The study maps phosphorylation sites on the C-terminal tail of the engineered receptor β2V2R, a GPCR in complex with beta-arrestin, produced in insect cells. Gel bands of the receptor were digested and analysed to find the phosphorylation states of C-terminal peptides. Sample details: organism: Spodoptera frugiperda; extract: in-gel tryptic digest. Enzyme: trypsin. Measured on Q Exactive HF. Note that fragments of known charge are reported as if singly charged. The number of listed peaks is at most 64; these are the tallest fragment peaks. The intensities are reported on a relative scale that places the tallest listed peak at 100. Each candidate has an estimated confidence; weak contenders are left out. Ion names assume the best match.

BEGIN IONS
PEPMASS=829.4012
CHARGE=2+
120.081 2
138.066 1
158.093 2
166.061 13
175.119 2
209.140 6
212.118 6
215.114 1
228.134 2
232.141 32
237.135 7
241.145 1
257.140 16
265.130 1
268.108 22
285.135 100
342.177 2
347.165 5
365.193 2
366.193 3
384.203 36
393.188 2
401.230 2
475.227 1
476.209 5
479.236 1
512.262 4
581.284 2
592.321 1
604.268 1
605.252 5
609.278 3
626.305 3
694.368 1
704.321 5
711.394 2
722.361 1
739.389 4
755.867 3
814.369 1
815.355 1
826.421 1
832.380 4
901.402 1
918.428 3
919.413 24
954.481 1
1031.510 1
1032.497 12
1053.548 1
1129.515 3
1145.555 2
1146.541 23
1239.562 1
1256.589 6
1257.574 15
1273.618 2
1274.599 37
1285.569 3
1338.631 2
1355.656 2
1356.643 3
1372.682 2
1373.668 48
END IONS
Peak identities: y1 +R = 175.119; y2 +G = 232.141; y3 +D = 347.165; y4 +Q[+0.9840] = 476.209; y5 +E = 605.252; y6 +V = 704.321; y7 +Q = 832.380; y8 +S = 919.413; y9 +L = 1032.497; y10 +N = 1146.541; y11 +Q = 1274.599; y12 +V = 1373.668; y13^2 +H = 755.867; b2 +FH = 285.135; b3 +V = 384.203; b4 +Q = 512.262; b5 +N = 626.305; b6 +L = 739.389; b7 +S = 826.421; b8 +Q = 954.481; b9 +V = 1053.548; y1-NH3 = 158.093; y2-NH3 = 215.114; y7-H2O = 814.369; y7-NH3 = 815.355; y8-H2O = 901.402; y10-NH3 = 1129.515; y11-H2O = 1256.589; y11-NH3 = 1257.574; y12-H2O = 1355.656; y12-NH3 = 1356.643; b3-H2O = 366.193; b5-NH3 = 609.278; b6-NH3 = 722.361; a2 = 257.140; a6 = 711.394; int HV-CO = 209.140; int VQ = 228.134; int HV = 237.135; int VQN = 342.177; int HVQ = 365.193; int HVQN = 479.236; immonium F = 120.081
Interpretation: FHVQNLSQVEQ[+0.9840]DGR 98%
Modified residues: deamidation on Q11
Calculated monoisotopic mass: 1656.7856 Da
Intensity explained: 86%
Bonds covered: 13 of 13
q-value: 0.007
Residues whose order the peaks leave open: none